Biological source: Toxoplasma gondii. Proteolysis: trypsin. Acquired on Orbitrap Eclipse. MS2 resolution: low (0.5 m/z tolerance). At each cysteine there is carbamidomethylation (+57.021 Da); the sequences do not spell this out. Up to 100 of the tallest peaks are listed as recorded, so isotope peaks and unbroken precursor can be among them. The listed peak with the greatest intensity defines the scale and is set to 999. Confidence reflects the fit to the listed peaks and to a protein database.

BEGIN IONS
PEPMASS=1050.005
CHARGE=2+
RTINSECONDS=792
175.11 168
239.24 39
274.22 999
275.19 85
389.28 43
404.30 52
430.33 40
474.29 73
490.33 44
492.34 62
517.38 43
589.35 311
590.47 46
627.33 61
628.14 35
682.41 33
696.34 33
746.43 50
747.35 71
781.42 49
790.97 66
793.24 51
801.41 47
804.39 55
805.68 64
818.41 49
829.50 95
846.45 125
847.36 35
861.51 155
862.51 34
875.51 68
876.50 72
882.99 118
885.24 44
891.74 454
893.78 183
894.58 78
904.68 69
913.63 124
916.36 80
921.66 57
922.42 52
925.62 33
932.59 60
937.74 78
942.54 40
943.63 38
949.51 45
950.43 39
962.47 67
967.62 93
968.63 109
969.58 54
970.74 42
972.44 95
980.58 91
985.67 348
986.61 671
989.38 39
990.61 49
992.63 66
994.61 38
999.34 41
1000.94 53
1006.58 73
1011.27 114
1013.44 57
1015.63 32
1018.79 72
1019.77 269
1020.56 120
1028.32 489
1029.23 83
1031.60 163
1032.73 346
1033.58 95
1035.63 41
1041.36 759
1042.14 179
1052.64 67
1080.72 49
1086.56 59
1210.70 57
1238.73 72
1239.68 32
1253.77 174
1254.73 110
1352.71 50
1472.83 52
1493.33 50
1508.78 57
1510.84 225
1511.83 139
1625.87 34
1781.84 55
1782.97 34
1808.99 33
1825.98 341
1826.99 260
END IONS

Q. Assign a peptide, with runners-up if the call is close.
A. TTDRDGTVPHSAPHHTDVR, 0.99

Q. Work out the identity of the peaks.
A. 175.11 [y1 or a2], 274.22 [y2], 389.28 [y3], 474.29 [b4], 490.33 [y4], 589.35 [b5], 590.47 [b5 isotope], 746.43 [y6-18], 818.41 [a8], 829.50 [b8-17], 846.45 [b8], 847.36 [b8 isotope], 861.51 [y7], 862.51 [y7 isotope], 891.74 [y16(2+)], 913.63 [b17(2+)], 925.62 [b9-18], 932.59 [y8], 1019.77 [y9], 1041.36 [precursor-18(2+)], 1052.64 [a10], 1080.72 [b10], 1210.70 [a12], 1238.73 [b12], 1239.68 [b12 isotope], 1253.77 [y11], 1254.73 [y11 isotope], 1352.71 [y12], 1472.83 [b14], 1510.84 [y14], 1511.83 [y14 isotope], 1625.87 [y15], 1808.99 [b17-17], 1825.98 [b17], 1826.99 [b17 isotope]

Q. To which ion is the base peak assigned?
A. For m/z 274.22, the assignment is y2: the last 2 residues (VR), charge 1+.

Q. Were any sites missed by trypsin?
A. 1, namely after R4.